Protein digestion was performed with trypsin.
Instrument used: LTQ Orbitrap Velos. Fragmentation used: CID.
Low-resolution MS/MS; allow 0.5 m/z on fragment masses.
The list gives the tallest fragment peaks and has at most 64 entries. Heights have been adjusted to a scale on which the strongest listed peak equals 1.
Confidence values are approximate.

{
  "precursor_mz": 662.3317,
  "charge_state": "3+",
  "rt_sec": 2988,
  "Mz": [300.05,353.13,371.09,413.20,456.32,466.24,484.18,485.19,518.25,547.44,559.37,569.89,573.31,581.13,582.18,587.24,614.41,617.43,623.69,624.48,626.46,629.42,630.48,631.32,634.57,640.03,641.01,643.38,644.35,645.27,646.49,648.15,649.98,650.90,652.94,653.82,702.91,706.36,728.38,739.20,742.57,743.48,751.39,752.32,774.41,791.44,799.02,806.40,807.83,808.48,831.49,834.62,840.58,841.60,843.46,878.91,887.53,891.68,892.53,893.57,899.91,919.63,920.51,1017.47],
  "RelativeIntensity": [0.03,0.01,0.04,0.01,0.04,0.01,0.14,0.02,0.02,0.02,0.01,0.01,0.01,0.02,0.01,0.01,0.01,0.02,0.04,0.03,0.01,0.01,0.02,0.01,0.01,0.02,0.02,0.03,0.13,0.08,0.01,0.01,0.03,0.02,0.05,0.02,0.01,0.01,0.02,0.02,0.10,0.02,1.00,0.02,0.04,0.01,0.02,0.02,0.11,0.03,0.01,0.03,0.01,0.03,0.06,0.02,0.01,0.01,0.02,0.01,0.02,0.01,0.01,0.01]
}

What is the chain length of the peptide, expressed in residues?
19 residues.

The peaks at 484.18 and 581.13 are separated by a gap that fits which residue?
Taking the difference yields 96.95, in agreement with proline (P), residue mass 97.05.

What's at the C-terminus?
K, lysine.

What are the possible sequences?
{"ADIALPSATQNEINEEAAK": "near certain, 99%"}

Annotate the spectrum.
300.05 is b3; 371.09 is b4; 484.18 is b5; 485.19 is b5 isotope; 581.13 is b6; 623.69 is y11++; 644.35 is y6-NH3; 739.20 is b8; 742.57 is y14-H2O++; 751.39 is y14++; 774.41 is y7; 807.83 is y15++; 843.46 is y16++; 899.91 is y17++

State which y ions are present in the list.
y7, y11, y14, y15, y16 and y17.

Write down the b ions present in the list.
b3, b4, b5, b6 and b8.